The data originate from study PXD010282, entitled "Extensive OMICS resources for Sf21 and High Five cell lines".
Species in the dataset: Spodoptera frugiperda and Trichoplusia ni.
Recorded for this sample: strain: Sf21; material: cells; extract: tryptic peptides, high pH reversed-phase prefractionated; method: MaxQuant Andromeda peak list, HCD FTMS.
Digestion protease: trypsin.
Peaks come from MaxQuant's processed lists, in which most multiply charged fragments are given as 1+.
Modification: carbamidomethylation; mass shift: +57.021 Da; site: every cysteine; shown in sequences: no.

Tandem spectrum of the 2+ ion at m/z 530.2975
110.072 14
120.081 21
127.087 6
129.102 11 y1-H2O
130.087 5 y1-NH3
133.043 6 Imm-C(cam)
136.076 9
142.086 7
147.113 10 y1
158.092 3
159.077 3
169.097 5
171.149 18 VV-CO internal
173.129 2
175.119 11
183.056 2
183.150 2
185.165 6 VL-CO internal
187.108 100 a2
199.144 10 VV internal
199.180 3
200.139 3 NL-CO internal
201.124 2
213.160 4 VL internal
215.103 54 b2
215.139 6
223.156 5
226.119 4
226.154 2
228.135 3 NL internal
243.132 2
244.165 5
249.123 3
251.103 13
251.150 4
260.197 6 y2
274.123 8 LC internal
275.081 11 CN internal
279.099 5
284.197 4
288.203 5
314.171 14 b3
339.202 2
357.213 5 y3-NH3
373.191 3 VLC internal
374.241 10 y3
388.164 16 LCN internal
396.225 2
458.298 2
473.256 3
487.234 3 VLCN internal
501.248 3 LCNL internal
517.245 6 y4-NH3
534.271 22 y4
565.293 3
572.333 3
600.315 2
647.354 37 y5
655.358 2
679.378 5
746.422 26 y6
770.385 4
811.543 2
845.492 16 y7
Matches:
* DVVVLCNLK, 99%
Mods: only the fixed ones; Chemical formula: C46H82N12O14S; Calculated monoisotopic mass: 1058.5794 Da; Precursor error: +1.0 ppm; Cleavages seen: 7 of 8; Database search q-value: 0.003